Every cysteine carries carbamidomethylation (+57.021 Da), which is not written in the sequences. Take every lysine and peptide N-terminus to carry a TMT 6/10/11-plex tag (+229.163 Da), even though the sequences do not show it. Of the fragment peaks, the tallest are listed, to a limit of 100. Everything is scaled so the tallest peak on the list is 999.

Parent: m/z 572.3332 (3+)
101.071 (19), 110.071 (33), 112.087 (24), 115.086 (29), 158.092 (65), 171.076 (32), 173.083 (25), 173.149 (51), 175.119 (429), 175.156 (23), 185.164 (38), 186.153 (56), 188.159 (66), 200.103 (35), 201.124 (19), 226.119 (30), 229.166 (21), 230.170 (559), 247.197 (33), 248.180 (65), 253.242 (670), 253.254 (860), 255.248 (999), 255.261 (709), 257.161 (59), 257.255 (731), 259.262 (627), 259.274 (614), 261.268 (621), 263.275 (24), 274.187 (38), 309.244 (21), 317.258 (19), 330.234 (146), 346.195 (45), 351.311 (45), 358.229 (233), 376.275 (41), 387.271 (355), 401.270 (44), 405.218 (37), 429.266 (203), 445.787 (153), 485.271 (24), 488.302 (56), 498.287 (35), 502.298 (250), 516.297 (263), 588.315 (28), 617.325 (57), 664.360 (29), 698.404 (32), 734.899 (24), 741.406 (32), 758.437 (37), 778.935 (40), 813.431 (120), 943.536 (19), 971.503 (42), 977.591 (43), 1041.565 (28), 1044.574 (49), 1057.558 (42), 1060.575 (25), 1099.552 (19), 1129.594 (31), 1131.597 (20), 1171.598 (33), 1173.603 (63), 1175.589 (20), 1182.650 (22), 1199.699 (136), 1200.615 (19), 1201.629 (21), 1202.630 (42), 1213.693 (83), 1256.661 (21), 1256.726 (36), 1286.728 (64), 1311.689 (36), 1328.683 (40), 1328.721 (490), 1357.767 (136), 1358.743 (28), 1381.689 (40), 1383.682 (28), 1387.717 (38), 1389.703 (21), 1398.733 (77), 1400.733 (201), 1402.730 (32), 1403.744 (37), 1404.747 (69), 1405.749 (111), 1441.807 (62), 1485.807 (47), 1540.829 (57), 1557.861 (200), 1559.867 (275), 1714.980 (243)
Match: QASPQKDDLVR
How sure: very strong, 99%
Modifications: only the fixed ones | Elemental formula: C68[13C]8H129N19[15N]2O23 | Monoisotopic mass: 1713.9779 Da | Share of listed intensity explained: 33% | Bonds covered: 9 of 10 | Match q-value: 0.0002 | Protein: Vitellogenin (MGAL_10B083961, A0A8B6F3S5) | Organism: Mytilus galloprovincialis | Order taken from the database: P4-Q5
Peak identities: {"immonium Q": 101.071, "immonium R-NH3": 112.087, "y1-NH3": 158.092, "y1": 175.119, "whole tag": 230.170, "y2-NH3": 257.161, "y2": 274.187, "a1": 330.234, "b1": 358.229, "y3": 387.271, "a2": 401.270, "b2": 429.266, "y4-NH3": 485.271, "a3": 488.302, "b3-H2O": 498.287, "y4": 502.298, "b3": 516.297, "KDD internal": 588.315, "y5": 617.325, "PQKD internal": 698.404, "b5": 741.406, "PQKDD internal": 813.431, "y8": 1199.699, "b7": 1213.693, "y9": 1286.728, "b8-NH3": 1311.689, "b8": 1328.721, "y10": 1357.767, "b9": 1441.807, "parent": 1714.980}

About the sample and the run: The sample was taken from Mytilus galloprovincialis. The sample: material: oocytes; multiplexed conditions: seawater control, DMSO 1.5 M, ethylene glycol 1.5 M, each cryoprotectant with flash freezing or monitored slow freezing; fraction: 5. Peptides were produced with trypsin as the protease. Spectrometer: LTQ Orbitrap Elite.